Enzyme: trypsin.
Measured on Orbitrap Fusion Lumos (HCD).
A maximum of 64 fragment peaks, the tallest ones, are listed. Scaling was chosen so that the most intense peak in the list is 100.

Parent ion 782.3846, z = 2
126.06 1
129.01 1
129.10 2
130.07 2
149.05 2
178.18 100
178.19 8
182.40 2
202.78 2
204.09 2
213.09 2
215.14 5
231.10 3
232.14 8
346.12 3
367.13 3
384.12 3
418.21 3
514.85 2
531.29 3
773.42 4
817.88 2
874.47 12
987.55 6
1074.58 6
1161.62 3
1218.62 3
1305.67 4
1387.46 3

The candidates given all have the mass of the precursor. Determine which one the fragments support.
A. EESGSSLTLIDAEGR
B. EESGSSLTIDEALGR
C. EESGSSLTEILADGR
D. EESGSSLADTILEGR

(C)

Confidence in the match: 0.99
Interpreted peaks:
232.14  y_2
418.21  y_4
531.29  y_5
773.42  y_7
874.47  y_8
987.55  y_9
1074.58  y_10
1161.62  y_11
1218.62  y_12
1305.67  y_13
346.12  b_3
231.10  a_2